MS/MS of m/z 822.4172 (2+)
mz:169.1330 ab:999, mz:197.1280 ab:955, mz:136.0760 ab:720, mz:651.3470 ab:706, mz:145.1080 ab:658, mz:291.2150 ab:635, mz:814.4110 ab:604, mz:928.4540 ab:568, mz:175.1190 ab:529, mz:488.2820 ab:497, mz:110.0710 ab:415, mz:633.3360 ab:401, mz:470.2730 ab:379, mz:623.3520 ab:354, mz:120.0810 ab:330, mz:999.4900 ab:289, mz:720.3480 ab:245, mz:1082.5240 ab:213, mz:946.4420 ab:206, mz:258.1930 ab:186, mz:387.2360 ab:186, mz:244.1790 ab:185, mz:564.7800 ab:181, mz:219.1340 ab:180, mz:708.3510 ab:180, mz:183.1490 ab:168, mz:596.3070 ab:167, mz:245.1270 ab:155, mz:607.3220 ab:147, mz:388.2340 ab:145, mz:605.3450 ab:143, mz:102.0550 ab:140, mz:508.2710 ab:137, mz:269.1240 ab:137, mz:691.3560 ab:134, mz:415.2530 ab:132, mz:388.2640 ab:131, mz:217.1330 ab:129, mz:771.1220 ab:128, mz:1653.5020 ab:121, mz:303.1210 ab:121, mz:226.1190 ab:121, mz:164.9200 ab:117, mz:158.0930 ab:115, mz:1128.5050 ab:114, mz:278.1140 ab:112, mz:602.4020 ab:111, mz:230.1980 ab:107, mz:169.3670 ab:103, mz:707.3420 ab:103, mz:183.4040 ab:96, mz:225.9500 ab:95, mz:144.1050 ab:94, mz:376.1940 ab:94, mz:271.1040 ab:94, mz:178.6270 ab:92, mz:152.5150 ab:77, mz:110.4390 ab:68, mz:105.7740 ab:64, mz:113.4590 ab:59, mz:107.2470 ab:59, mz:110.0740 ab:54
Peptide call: (itraq4)-LETYYNATEPVIS
Conf.: 0.99
Modified residues: an iTRAQ 4-plex tag on the N-terminus
Calculated mass: 1642.8212 Da
Share of listed intensity explained: 42%
From protein: Adenylate kinase isoenzyme 1 (Ak1, Q9R0Y5)
Protein positions: 150-162
Order not fixed by the main ion series: T8-E9, P10-V11, I12-S13
Peak identities: y2 +IS (219.1340); y4 +PV (415.2530); b1 +(itraq4)-L (258.1930); b2 +E (387.2360); b3 +T (488.2820); b4 +Y (651.3470); b5 +Y (814.4110); b6 +N (928.4540); b7 +A (999.4900); b3-H2O (470.2730); b4-H2O (633.3360); b8-H2O (1082.5240); a1 (230.1980); a4 (623.3520); imm(E) (102.0550); imm(Y) (136.0760); cleaved tag (145.1080)

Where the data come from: The sample was taken from Mus musculus. The sample: material: sperm; itraq mix: Cmtm4 knockout and wild type. The protease used was trypsin. Source instrument: Q Exactive.